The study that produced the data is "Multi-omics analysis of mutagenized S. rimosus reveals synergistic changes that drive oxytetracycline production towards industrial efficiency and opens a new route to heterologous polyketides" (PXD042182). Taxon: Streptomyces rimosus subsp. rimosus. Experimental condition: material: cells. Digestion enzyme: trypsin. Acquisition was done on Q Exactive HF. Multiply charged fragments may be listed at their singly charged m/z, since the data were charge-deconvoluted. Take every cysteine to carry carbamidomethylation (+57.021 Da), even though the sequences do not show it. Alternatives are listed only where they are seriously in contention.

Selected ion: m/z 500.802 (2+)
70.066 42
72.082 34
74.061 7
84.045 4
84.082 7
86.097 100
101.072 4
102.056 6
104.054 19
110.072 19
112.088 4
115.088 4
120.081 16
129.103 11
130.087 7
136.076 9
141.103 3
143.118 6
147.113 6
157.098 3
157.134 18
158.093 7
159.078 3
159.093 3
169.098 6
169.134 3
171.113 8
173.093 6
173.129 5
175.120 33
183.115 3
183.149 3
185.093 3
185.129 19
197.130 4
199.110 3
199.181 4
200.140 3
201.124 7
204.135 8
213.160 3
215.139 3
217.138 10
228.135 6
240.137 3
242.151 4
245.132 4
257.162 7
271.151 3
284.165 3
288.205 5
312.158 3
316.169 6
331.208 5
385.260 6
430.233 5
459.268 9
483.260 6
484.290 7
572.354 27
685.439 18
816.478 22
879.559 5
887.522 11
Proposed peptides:
1. LAMILQGVR: secure
Mods: none; Theoretical neutral mass: 999.5899 Da; Bond coverage: 7 of 8; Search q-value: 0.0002; Protein match: Alanine--tRNA ligase (alaS2, A0ABY3ZA84); Residues: 237-245; Taxon: Streptomyces rimosus
Ions assigned:
* 175.120 = y1
* 331.208 = y3
* 459.268 = y4
* 572.354 = y5
* 685.439 = y6
* 816.478 = y7
* 887.522 = y8
* 185.129 = b2
* 316.169 = b3
* 158.093 = y1-17
* 257.162 = y2-17
* 157.134 = a2
* 129.103 = internal-GV-28
* 157.098 = internal-GV
* 217.138 = internal-MI-28
* 242.151 = internal-LQ
* 245.132 = internal-MI
* 72.082 = V immonium
* 84.045 = Q-17 immonium
* 86.097 = L/I immonium
* 101.072 = Q immonium
* 104.054 = M immonium
* 112.088 = R-17 immonium